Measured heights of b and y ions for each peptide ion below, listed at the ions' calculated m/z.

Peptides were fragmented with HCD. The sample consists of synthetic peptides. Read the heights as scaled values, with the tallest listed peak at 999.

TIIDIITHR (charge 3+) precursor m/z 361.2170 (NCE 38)
156.593   30 (y2(2+))
175.119   939 (y1)
207.116   30 (y3(2+))
215.139   240 (b2)
263.658   20 (y4(2+))
312.178   300 (y2)
320.200   30 (y5(2+))
328.223   20 (b3)
413.226   999 (y3)
443.250   90 (b4)
526.310   929 (y4)
639.394   579 (y5)
754.421   809 (y6)
867.505   40 (y7)

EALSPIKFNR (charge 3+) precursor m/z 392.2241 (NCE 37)
175.119   160 (y1)
201.087   20 (b2)
282.666   50 (y4(2+))
289.162   70 (y2)
339.208   50 (y5(2+))
387.735   250 (y6(2+))
431.251   110 (y7(2+))
436.230   480 (y3)
564.325   999 (y4)
677.409   450 (y5)
774.462   160 (y6)
861.494   40 (y7)

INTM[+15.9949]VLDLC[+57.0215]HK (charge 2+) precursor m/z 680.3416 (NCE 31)
147.113   333 (y1)
228.134   500 (b2)
284.172   333 (y2)
329.182   222 (b3)
444.202   333 (y3)
476.217   111 (b4)
516.254   55 (y8(2+))
557.286   555 (y4)
566.778   278 (y9(2+))
575.286   111 (b5)
623.800   111 (y10(2+))
672.313   721 (y5)
785.397   999 (y6)
884.466   888 (y7)
1031.501   278 (y8)
1132.549   444 (y9)

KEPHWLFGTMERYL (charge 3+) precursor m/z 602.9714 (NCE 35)
132.102   789 (y1)
246.632   70 (b4(2+))
258.145   80 (b2)
295.165   999 (y2)
339.672   430 (b5(2+))
356.178   40 (y5(2+))
396.214   260 (b6(2+))
451.266   240 (y3)
469.748   80 (b7(2+))
492.257   889 (b4)
580.309   280 (y4)
678.336   230 (b5)
711.349   450 (y5)
726.858   100 (y11(2+))
775.385   70 (y12(2+))
791.420   150 (b6)
812.397   270 (y6)
869.419   959 (y7)
1016.487   979 (y8)
1129.571   250 (y9)
1315.650   110 (y10)

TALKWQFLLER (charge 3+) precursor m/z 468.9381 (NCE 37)
173.092   370 (b2)
175.119   639 (y1)
286.176   30 (b3)
304.162   230 (y2)
414.271   10 (b4)
417.246   699 (y3)
530.330   569 (y4)
560.319   140 (y8(2+))
600.350   50 (b5)
616.861   10 (y9(2+))
677.398   619 (y5)
728.409   50 (b6)
805.457   559 (y6)
875.477   20 (b7)
991.536   999 (y7)
1119.631   70 (y8)

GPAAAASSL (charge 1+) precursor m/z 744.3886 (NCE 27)
155.081   50 (b2)
219.134   50 (y2)
226.119   230 (b3)
297.156   460 (b4)
306.166   90 (y3)
368.193   949 (b5)
377.203   40 (y4)
439.230   999 (b6)
448.240   130 (y5)
519.277   110 (y6)
526.262   400 (b7)
613.294   230 (b8)
687.367   20 (y8)

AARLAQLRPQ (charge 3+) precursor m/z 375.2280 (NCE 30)
143.081   130 (b2)
244.129   380 (y2)
299.183   282 (b3)
400.230   434 (y3)
412.267   195 (b4)
440.777   130 (b8(2+))
483.304   662 (b5)
491.301   239 (y8(2+))
513.314   999 (y4)
526.820   565 (y9(2+))
611.362   217 (b6)
641.373   228 (y5)

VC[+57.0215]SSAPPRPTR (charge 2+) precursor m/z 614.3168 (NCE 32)
175.119   895 (y1)
260.106   714 (b2)
347.138   130 (b3)
362.217   636 (y6(2+))
373.219   441 (y3)
397.735   260 (y7(2+))
484.767   999 (y9(2+))
505.208   208 (b5)
564.783   714 (y10(2+))
723.426   623 (y6)
794.463   117 (y7)
855.414   195 (b8)
881.495   143 (y8)
968.527   415 (y9)
1053.515   389 (b10)

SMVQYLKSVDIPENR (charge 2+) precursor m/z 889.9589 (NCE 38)
175.119   410 (y1)
219.080   487 (b2)
289.162   307 (y2)
318.148   243 (b3)
446.207   115 (b4)
515.257   448 (y4)
609.270   38 (b5)
628.341   999 (y5)
743.368   102 (y6)
842.437   115 (y7)
929.469   435 (y8)
1057.564   307 (y9)
1170.648   230 (y10)
1333.711   115 (y11)
1461.770   51 (y12)
1560.838   26 (y13)

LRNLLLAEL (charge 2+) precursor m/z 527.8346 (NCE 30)
132.102   450 (y1)
261.145   150 (y2)
270.192   20 (b2)
305.705   50 (b5(2+))
332.182   80 (y3)
362.247   80 (b6(2+))
397.766   30 (b7(2+))
445.266   30 (y4)
462.287   20 (b8(2+))
497.319   120 (b4)
610.404   549 (b5)
723.488   859 (b6)
794.525   999 (b7)
923.567   659 (b8)
941.578   10 (y8)

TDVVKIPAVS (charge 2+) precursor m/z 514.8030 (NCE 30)
106.050   320 (y1)
205.118   230 (y2)
217.082   490 (b2)
316.150   340 (b3)
373.208   310 (y4)
377.229   50 (b7(2+))
412.747   90 (b8(2+))
415.219   190 (b4)
486.292   90 (y5)
543.314   50 (b5)
614.387   80 (y6)
656.398   350 (b6)
713.456   170 (y7)
812.524   90 (y8)
824.488   999 (b8)
923.556   150 (b9)

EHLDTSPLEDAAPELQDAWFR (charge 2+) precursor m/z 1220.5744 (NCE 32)
175.119   150 (y1)
267.109   869 (b2)
322.187   110 (y2)
380.193   599 (b3)
495.220   270 (b4)
508.267   110 (y3)
579.304   579 (y4)
596.267   200 (b5)
683.299   340 (b6)
694.331   150 (y5)
822.389   150 (y6)
893.436   80 (b8)
935.473   180 (y7)
1022.479   100 (b9)
1064.516   50 (y8)
1137.506   120 (b10)
1156.053   70 (y20(2+))
1161.569   999 (y9)
1208.543   120 (b11)
1232.606   350 (y10)
1279.580   260 (b12)
1303.643   470 (y11)
1418.670   320 (y12)
1547.713   170 (y13)
1660.797   60 (y14)
1757.849   759 (y15)
1844.881   230 (y16)
1945.929   130 (y17)

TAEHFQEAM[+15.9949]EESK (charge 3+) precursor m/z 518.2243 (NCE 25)
147.113   40 (y1)
173.092   410 (b2)
234.145   200 (y2)
293.635   10 (b5(2+))
320.136   70 (y5(2+))
355.655   130 (y6(2+))
357.664   160 (b6(2+))
363.187   60 (y3)
420.176   20 (y7(2+))
422.185   270 (b7(2+))
439.194   80 (b4)
457.704   170 (b8(2+))
484.205   20 (y8(2+))
492.230   260 (y4)
531.221   70 (b9(2+))
557.740   40 (y9(2+))
586.262   70 (b5)
595.743   30 (b10(2+))
626.269   150 (y10(2+))
639.265   539 (y5)
660.264   20 (b11(2+))
690.790   999 (y11(2+))
710.303   390 (y6)
714.321   170 (b6)
726.309   789 (y12(2+))
839.345   280 (y7)
843.363   190 (b7)
914.400   90 (b8)
967.404   40 (y8)
1061.436   20 (b9)
1114.472   80 (y9)

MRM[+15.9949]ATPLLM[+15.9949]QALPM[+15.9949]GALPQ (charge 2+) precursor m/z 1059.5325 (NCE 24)
147.076   40 (y1)
244.129   999 (y2)
288.149   10 (b2)
357.213   120 (y3)
506.221   20 (b4)
607.269   170 (b5)
638.814   30 (b11(2+))
695.356   30 (b12(2+))
729.360   460 (y7)
817.406   60 (b7)
842.444   40 (y8)
845.911   30 (b15(2+))
881.430   220 (b16(2+))
913.481   10 (y9)
930.490   60 (b8)
937.972   430 (b17(2+))
986.498   30 (b18(2+))
1041.540   20 (y10)
1077.525   40 (b9)
1188.575   20 (y11)
1205.584   30 (b10)
1276.621   60 (b11)
1389.705   470 (b12)
1511.796   50 (y14)
1633.793   20 (b14)
1761.852   40 (b16)
1874.936   310 (b17)